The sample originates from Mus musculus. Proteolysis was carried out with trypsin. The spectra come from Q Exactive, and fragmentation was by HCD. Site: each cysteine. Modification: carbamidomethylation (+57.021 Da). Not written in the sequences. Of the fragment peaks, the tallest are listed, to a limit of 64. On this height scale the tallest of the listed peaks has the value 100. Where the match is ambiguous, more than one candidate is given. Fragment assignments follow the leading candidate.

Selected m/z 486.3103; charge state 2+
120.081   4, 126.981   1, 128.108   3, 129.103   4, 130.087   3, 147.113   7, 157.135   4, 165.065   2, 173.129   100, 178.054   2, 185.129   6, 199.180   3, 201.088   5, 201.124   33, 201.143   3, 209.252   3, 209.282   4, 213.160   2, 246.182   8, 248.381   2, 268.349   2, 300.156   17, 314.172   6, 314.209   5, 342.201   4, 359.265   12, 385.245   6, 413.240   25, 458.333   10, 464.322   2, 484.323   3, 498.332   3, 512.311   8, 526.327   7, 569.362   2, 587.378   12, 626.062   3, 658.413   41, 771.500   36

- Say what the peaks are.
  - 173.129: a2
- 658.413: y7
- 771.500: y8
- 201.124: b2
- 587.378: y6
- 147.113: y1
- 185.129: int. LA
- 385.245: b4
- 314.209: b3
- 157.135: int. LA-CO
- 129.103: y1-H2O
- 498.332: b5
- 130.087: y1-NH3
- 569.362: b6

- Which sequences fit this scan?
  SLLALAGKAK
Confidence: probable, 90%

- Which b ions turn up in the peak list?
  b2, b3, b4, b5 and b6.